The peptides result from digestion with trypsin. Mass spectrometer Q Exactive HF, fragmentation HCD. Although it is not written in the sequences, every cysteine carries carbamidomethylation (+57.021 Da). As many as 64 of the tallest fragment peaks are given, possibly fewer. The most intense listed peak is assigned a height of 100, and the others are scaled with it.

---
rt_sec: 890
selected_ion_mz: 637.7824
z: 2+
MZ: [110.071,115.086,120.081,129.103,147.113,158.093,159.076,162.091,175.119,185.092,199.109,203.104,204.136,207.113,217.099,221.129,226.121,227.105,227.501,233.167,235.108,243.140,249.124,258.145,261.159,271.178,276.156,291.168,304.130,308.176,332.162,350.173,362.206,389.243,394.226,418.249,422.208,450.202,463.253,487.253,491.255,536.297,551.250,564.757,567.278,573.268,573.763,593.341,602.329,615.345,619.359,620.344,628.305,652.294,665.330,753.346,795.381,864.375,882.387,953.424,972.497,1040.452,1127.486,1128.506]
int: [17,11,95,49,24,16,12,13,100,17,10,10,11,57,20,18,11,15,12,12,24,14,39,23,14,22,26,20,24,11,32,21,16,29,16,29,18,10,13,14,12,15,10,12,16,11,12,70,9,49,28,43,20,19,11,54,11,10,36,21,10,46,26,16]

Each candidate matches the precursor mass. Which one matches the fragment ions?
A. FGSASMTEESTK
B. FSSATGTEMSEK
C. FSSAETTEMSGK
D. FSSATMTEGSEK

C, FSSAETTEMSGK.

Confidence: 99%
Fragment annotation: y1 = 147.113, y2 = 204.136, y3 = 291.168, y4 = 422.208, y5 = 551.250, y6 = 652.294, y7 = 753.346, y8 = 882.387, y9 = 953.424, y10 = 1040.452, y11 = 1127.486, b2 = 235.108, y1-H2O = 129.103, y8-H2O = 864.375, b2-H2O = 217.099, b3-H2O = 304.130, a2 = 207.113, immonium F = 120.081